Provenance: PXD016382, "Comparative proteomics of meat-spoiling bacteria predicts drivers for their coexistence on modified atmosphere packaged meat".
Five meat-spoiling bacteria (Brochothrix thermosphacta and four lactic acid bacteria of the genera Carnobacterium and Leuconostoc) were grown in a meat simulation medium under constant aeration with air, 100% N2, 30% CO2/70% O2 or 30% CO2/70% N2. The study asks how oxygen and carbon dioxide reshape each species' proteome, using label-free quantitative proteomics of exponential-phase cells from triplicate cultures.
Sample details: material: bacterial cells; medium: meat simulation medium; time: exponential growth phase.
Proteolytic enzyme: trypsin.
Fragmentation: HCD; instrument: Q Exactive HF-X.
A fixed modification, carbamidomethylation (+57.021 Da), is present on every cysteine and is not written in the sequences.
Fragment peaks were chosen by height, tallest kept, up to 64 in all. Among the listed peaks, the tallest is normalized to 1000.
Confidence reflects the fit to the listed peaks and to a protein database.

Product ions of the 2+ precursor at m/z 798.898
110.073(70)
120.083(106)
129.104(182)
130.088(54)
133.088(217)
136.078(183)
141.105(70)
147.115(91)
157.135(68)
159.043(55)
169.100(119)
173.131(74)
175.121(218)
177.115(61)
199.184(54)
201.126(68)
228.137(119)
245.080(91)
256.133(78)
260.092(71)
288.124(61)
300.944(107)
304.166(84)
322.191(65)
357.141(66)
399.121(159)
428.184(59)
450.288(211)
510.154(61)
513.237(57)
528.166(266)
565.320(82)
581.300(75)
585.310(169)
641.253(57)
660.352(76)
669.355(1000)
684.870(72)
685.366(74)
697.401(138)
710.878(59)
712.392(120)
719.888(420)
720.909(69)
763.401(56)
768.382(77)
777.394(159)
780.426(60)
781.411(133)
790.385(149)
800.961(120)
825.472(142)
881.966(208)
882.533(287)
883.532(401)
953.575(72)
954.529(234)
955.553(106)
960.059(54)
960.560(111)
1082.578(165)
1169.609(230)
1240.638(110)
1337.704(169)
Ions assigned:
mz,ion
120.08,immonium F
159.04,b1
175.12,y1
256.13,int. PAS
260.09,b2
322.19,y2
357.14,b3
428.18,b4
450.29,y3
513.24,int. PASQE
565.32,y4
585.31,y9++
660.35,y11-H2O++
669.36,y11++
710.88,y12-H2O++
712.39,y5
719.89,y12++
790.39,precursor-NH3++
825.47,y6
954.53,y7
1082.58,y8
1169.61,y9
1240.64,y10
1337.70,y11
Proposed peptide: [Carbamyl]-DTPASQELFDKFR
Confidence: 0.90
Modified residues: carbamylation on the N-terminus | Formula: C70H105N19O24 | Theoretical neutral mass: 1595.7580 Da | Species: Brochothrix thermosphacta | Precursor neutral mass: 1595.781 Da | Stretches of unproven order: none